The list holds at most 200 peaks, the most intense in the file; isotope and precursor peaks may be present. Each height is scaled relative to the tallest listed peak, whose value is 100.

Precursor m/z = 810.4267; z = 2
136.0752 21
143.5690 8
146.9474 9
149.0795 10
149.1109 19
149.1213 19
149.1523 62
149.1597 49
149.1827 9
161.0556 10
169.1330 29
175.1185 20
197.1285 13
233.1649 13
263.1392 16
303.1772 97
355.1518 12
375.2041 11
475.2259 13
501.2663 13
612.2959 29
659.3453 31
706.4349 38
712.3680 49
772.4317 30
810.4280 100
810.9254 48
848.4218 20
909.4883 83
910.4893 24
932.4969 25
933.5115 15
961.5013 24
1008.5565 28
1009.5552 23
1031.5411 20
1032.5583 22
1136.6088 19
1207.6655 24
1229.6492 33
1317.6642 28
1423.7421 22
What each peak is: 175.1185 y1, 303.1772 y2, 475.2259 y4, 659.3453 y6, 772.4317 y7, 909.4883 y8, 1008.5565 y9, 1136.6088 y10, 1207.6655 y11, 1423.7421 y13, 712.3680 y13^2+, 197.1285 b2, 612.2959 b6, 848.4218 b8, 961.5013 b9, 1032.5583 b10, 1317.6642 b13, 169.1330 a2, 933.5115 a9, 810.4280 precursor^2+, 810.9254 precursor^2+ iso1, 910.4893 y8 iso1, 1009.5552 y9 iso1
Candidate sequences:
- PVSEAQVHLALGDQR: near certain
Chemical formula: C69H114N22O23; Bonds covered: 11 of 14; Organism: Homo sapiens; Cleavage: one end was not made by the enzyme

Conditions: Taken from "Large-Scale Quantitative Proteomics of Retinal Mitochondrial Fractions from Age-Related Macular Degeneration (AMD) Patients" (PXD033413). Species of origin: Homo sapiens. Sample conditions: material: retinal pigment epithelium, organelle-enriched fraction; clinical group: early AMD (Minnesota Grading System stage 2). Enzyme: trypsin. These spectra were measured on Orbitrap Fusion Lumos.